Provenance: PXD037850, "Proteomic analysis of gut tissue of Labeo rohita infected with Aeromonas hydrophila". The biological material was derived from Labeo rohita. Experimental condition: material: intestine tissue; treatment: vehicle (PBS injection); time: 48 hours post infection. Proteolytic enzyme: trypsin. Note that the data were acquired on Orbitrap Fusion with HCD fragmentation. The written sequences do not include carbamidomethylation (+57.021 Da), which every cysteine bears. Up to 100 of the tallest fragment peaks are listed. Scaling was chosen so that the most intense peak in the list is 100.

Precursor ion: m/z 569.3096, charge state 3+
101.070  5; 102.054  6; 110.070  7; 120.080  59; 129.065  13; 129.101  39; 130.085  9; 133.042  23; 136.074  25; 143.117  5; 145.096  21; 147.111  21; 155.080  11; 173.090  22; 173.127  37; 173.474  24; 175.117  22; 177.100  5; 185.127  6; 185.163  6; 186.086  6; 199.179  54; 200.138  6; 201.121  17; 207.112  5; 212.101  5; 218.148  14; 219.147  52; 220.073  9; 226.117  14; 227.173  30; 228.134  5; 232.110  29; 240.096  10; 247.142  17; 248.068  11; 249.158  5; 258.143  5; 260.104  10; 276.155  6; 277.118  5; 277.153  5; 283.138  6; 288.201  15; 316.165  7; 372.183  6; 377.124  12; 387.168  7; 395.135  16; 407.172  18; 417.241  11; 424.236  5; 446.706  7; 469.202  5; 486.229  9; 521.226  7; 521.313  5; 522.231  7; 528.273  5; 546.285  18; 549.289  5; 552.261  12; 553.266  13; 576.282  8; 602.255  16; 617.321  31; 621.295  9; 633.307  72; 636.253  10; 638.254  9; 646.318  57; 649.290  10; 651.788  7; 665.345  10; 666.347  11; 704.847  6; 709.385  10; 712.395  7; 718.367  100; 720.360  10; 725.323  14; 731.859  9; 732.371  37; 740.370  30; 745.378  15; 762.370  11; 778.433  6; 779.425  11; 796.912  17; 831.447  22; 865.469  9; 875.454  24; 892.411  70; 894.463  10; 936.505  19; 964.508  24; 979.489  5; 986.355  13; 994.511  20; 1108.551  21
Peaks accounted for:
Imm-E: 102.054
Imm-Y: 136.074
y1: 175.117
a2: 199.179
b2: 227.173
y2: 288.201
internal AGDK: 372.183
y3: 417.241
y4-H2O: 528.273
y4: 546.285
y5: 617.321
y12^2: 704.847
b7: 712.395
y6: 718.367
y13-NH3^2: 731.859
y13^2: 740.370
y14^2: 796.912
y7: 831.447
b8: 875.454
y8: 994.511
y9: 1108.551
Putative IDs:
  ILAGDKNYITAEELR | very high, 99%
Modifications: none; Theoretical neutral mass: 1704.9046 Da; Matched intensity: 29%; Bonds covered: 12 of 14; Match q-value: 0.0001
Probable co-eluting peptide: FVCVGGSAWR/2 at m/z 569.78, with b2 247.142, b3 407.172, y5 576.282, y6 633.307, y7 732.371